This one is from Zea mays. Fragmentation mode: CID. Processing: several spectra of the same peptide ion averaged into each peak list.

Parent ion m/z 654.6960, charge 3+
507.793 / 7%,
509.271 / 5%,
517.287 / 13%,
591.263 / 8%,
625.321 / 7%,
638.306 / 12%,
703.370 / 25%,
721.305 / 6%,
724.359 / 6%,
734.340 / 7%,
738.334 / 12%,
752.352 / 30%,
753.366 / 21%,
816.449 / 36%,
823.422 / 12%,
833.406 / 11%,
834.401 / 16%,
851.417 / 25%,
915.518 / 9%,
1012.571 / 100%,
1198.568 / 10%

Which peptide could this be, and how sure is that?
IFFTENVVPVLWEQLK
Certainty: 0.99

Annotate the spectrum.
517.29,y4
703.37,y5 +W
816.45,y6 +L
915.52,y7 +V
1012.57,y8 +P
509.27,b4
638.31,b5 +E
752.35,b6 +N
851.42,b7 +V
734.34,b6-18
833.41,b7-18
834.40,b7-17
724.36,a6
823.42,a7
625.32,int(PVLWE)
753.37,b6 iso1

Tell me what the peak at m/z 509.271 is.
The peak at m/z 509.271 comes from b4, that is, the first 4 residues (IFFT), charge 1+.

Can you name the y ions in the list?
y4, y5, y6, y7 and y8.

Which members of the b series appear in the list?
b4, b5, b6 and b7.

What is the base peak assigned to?
The peak at m/z 1012.571 is assigned to y8, which represents the last 8 residues (PVLWEQLK), charge 1+.